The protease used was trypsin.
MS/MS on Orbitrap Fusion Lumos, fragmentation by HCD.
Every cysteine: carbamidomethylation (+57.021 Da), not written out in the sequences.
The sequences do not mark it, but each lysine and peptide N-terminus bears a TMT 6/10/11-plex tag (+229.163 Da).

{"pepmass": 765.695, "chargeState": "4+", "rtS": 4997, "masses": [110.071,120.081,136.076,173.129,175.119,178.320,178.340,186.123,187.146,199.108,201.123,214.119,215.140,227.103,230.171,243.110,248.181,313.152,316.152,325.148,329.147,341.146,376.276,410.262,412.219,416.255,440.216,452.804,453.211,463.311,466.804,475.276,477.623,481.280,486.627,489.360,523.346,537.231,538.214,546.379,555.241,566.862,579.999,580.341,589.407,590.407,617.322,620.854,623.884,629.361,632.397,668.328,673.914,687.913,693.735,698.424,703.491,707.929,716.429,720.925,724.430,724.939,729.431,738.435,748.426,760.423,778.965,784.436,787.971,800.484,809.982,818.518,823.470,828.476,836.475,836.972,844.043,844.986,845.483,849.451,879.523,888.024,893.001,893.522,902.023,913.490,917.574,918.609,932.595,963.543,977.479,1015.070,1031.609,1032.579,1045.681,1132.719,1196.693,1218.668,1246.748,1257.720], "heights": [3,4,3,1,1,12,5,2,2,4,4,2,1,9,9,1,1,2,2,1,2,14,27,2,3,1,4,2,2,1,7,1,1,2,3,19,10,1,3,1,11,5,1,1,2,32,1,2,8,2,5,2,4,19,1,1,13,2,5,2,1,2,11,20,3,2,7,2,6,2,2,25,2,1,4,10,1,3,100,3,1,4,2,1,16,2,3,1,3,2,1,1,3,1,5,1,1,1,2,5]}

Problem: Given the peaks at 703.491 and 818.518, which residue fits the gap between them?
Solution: The spacing of 115.027 matches aspartate (D), whose residue mass is 115.027.

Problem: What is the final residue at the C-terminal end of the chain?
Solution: Lysine (K)

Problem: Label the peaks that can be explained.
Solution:
ion	m/z
y1	376.276
y2	489.360
y3	590.407
y4	703.491
y5	818.518
y9	1257.720
y9(2+)	629.361
b3(2+)	410.262
b4	932.595
b4(2+)	466.804
b5	1045.681
b5(2+)	523.346
b6	1132.719
b6(2+)	566.862
b7	1246.748
b7(2+)	623.884
b8(2+)	687.913
b9(2+)	738.435
b10(2+)	787.971
b11(2+)	845.483
b12(2+)	902.023
b14(2+)	1015.070
y9-17(2+)	620.854
y12-17(2+)	784.436
b9-18(2+)	729.431
b10-18(2+)	778.965
b11-18(2+)	836.475
b11-17(2+)	836.972
b12-17(2+)	893.522
LS-28 internal	173.129
NV-28 internal	186.123
TI-28 internal	187.146
PE-28 internal	199.108
LS internal	201.123
NV internal	214.119
TI internal	215.140
PE internal	227.103
NQ internal	243.110
TVD internal	316.152
NVD internal	329.147
PEN internal	341.146
PENV internal	440.216
PENVD internal	555.241
PENVDI internal	668.328
intact tag	230.171

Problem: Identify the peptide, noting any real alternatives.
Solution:
1. MKTILSNQTVDIPENVDITLK: near certain

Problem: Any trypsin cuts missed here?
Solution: Cleavage was missed after K2, for a total of 1.

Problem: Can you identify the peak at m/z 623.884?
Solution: Peak m/z 623.884 -> b7(2+): the first 7 residues (MKTILSN), charge 2+.

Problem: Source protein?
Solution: Large ribosomal subunit protein uL6 (RPL9, P32969), residues 1 to 21.